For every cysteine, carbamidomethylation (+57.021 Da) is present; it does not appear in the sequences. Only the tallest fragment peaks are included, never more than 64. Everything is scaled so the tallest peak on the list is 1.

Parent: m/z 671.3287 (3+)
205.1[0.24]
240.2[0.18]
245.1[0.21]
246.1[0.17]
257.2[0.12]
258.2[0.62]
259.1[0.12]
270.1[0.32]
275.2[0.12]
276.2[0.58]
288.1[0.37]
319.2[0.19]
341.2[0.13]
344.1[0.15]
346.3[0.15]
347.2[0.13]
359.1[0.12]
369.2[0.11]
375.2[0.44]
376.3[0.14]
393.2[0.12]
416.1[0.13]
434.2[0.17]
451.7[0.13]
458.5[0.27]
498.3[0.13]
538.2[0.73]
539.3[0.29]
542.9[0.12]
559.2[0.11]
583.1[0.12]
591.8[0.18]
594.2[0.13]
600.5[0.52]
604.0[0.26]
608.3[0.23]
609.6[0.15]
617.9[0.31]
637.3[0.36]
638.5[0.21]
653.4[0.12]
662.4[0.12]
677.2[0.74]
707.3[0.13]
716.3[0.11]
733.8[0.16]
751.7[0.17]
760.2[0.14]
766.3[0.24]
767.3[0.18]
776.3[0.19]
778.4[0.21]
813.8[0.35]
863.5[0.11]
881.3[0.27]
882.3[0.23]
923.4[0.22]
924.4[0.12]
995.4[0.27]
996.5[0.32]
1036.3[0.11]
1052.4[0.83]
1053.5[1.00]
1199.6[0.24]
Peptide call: ADTVCIHGDGAHALTFAQK
Match probability: 99%
Close rivals: n/a
PTMs: only the fixed ones | Calculated mass: 2010.9582 Da | Explained intensity: 30% | Bonds covered: 11 of 18 | From protein: 5-oxoprolinase subunit A (pxpA, P42963) | Location: 218-236 | Order taken from the database: A1-T3, G8-A11, T15-F16, Q18-K19
Fragment annotation:
257.2 y2-H2O
258.2 y2-NH3
270.1 b3-H2O
275.2 y2
288.1 b3
346.3 y3
369.2 b4-H2O
451.7 y13+++
458.5 y8++
542.9 y15+++
594.2 y5
608.3 y12++
617.9 b12++
653.4 b13++
677.2 y13++
707.3 y6
733.8 y14++
778.4 y7
813.8 y15++

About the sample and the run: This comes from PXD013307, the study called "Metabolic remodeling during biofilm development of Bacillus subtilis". The specimen is from Bacillus subtilis subsp. subtilis NCIB 3610 = ATCC 6051 = DSM 10. Proteins were subjected to digestion with trypsin. The technique used to fragment the peptides was HCD. MS2 resolution: low (0.5 m/z tolerance).